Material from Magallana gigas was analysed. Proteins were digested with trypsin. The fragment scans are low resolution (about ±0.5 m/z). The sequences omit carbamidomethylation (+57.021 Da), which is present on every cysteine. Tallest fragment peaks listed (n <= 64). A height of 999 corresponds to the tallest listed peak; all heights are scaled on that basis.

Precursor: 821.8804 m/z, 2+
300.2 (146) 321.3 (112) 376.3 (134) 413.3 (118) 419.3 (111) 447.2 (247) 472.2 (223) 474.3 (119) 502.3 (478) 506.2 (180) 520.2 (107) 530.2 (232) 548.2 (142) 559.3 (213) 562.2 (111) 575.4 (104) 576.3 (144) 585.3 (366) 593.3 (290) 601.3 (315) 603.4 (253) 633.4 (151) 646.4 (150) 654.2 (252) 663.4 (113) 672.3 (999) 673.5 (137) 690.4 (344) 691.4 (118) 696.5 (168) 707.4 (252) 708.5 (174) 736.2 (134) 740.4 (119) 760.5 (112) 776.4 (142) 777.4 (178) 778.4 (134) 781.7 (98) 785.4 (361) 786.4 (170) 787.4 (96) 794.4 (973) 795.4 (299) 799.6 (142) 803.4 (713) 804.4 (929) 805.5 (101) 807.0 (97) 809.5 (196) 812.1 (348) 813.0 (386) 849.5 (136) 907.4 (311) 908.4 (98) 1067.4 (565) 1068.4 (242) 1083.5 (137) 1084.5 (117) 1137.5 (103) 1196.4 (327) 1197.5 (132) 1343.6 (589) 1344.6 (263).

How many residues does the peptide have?
The peptide has 14 residues.

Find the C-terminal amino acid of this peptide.
Lysine [K].

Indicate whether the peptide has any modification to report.
No.

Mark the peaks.
- b2, 300.2
- a3, 419.3
- b3, 447.2
- y5, 506.2
- a4, 548.2
- b4, 576.3
- y6, 593.3
- y12²⁺, 672.3
- y7, 707.4
- b5, 736.2
- y8, 794.4
- y8+i, 795.4
- p-H2O²⁺, 813.0
- b6, 849.5
- y9, 907.4
- y9+i, 908.4
- y10, 1067.4
- y10+i, 1068.4
- b9, 1137.5
- y11, 1196.4
- y11+i, 1197.5
- y12, 1343.6
- y12+i, 1344.6

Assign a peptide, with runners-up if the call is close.
WLFECISNSNASSK - very strong, 99%

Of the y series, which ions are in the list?
y5, y6, y7, y8, y9, y10, y11 and y12.

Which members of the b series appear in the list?
b2, b3, b4, b5, b6 and b9.